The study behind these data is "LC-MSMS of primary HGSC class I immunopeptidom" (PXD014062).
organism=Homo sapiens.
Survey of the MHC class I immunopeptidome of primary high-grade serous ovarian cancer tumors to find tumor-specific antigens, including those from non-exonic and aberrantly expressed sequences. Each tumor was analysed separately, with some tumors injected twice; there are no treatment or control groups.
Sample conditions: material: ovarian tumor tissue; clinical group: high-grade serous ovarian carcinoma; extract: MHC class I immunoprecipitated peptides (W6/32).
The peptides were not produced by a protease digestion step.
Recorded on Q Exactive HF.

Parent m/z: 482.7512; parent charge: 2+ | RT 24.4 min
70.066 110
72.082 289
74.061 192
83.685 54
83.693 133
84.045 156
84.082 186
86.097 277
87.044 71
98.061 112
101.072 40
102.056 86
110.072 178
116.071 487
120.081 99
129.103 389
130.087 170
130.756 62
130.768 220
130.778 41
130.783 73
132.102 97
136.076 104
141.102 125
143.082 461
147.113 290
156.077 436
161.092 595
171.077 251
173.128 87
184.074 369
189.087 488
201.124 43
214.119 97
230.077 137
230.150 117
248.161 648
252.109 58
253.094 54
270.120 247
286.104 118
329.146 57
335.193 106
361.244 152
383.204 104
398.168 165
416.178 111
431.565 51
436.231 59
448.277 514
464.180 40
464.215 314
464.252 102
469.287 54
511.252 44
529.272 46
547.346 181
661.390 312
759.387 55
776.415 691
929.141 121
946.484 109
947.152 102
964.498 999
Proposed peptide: STDNVSITK
Est. probability: 0.99
Mods: none; Molecular formula: C39H69N11O17; Monoisotopic mass: 963.4873 Da; Share of listed intensity explained: 58%; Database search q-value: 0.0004; From protein: Zinc finger C3H1 domain-containing protein (ZFC3H1, O60293); Residues: 271-279; Order taken from the database: S1-T2
Peaks accounted for: immonium V at 72.08 | immonium T at 74.06 | immonium K-NH3 at 84.08 | immonium L/I at 86.10 | y1-H2O at 129.10 | y1-NH3 at 130.09 | y1 at 147.11 | a2 at 161.09 | b2-H2O at 171.08 | internal SI-CO at 173.13 | b2 at 189.09 | internal SI at 201.12 | internal NV at 214.12 | internal DN at 230.08 | y2-H2O at 230.15 | y2 at 248.16 | b3-H2O at 286.10 | internal DNV at 329.15 | y3 at 361.24 | internal DNVS at 416.18 | y4 at 448.28 | y5 at 547.35 | y6 at 661.39 | y7-NH3 at 759.39 | y7 at 776.42 | precursor at 964.50